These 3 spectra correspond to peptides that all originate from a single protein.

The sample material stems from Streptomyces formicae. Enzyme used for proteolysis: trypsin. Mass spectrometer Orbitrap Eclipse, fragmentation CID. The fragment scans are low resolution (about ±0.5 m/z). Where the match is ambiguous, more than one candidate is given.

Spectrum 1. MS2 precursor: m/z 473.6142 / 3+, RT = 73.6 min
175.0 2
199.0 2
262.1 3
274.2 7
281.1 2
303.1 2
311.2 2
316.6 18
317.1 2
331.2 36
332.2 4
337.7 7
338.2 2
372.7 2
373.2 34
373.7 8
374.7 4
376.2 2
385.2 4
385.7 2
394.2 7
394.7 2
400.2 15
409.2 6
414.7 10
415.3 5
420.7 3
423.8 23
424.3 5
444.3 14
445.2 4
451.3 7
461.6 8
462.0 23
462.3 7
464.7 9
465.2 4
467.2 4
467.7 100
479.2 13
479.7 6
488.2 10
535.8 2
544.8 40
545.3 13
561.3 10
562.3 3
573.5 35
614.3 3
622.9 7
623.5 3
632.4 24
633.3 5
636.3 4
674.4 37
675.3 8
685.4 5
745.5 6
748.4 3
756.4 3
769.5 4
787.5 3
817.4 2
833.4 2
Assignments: {"y_1": 175.0, "y_2": 274.2, "b_4++": 316.6, "y_3": 331.2, "y_6++": 337.7, "b_5++": 373.2, "b_1": 376.2, "b_6-H2O++": 414.7, "b_6++": 423.8, "y_4": 444.3, "y_4 iso1": 445.2, "p-H2O+++": 467.7, "b_7-H2O++": 479.2, "b_7++": 488.2, "b_8++": 544.8, "b_3": 561.3, "b_3 iso1": 562.3, "b_9++": 573.5, "b_10++": 622.9, "b_4": 632.4, "b_4 iso1": 633.3, "y_6": 674.4, "y_6 iso1": 675.3, "b_5": 745.5, "y_7-H2O": 769.5, "y_7": 787.5}
Matches:
1. [TMTpro]-AANALTELGVR | 99%

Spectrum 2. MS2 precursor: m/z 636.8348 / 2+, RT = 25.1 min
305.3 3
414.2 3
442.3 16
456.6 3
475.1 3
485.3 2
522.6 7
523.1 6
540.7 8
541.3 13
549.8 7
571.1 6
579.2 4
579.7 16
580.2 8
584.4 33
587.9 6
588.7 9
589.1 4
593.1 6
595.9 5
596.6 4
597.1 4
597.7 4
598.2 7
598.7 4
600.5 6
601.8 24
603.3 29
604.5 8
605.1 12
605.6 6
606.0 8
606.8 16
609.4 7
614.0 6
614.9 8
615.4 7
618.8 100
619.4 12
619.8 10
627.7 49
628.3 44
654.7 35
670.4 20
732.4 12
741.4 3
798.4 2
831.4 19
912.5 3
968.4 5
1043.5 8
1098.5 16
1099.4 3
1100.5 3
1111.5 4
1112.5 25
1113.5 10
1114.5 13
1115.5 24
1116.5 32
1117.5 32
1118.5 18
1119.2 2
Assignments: {"a_1": 414.2, "b_1": 442.3, "b_2": 541.3, "y_6": 603.3, "p-H2O++": 627.7, "b_3": 670.4, "y_7": 732.4, "b_4": 741.4, "b_5": 798.4, "y_8": 831.4, "b_6": 912.5, "b_8": 1098.5, "b_8 iso1": 1099.4}
Matches:
1. [TMTpro]-HVEAGNGER | 99%

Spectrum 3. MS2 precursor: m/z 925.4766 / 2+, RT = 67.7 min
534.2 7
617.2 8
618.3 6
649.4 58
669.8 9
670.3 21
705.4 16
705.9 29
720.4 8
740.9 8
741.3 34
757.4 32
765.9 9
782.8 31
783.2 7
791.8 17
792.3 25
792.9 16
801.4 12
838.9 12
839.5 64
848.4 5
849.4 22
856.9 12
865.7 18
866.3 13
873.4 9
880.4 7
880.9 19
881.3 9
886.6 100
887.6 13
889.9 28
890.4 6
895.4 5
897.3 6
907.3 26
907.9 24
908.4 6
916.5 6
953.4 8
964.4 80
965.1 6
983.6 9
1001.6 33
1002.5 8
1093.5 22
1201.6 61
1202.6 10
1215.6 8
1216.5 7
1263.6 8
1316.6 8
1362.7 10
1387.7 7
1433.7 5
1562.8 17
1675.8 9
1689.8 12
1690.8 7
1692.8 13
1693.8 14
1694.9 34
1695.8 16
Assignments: {"b_3": 534.2, "b_4": 649.4, "b_5": 720.4, "y_7": 757.4, "b_6": 849.4, "y_8": 886.6, "y_8 iso1": 887.6, "p-H2O++": 916.5, "b_7": 964.4, "y_9-H2O": 983.6, "y_9": 1001.6, "y_9 iso1": 1002.5, "b_8": 1093.5, "y_11": 1201.6, "y_11 iso1": 1202.6, "b_10": 1263.6, "y_12": 1316.6, "b_11": 1362.7, "y_13": 1387.7, "b_12": 1433.7, "b_13": 1562.8, "b_14": 1675.8}
Matches:
1. [TMTpro]-GTADAEDEGLVAELR | 99%

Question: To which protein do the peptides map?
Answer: Acetyl-coenzyme A synthetase (acsA, A0A291QD06).

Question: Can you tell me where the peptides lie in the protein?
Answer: HVEAGNGER (87-95), AANALTELGVR (122-132), GTADAEDEGLVAELR (568-582).

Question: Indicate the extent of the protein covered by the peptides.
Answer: covered=35; length=652 residues; coverage=5%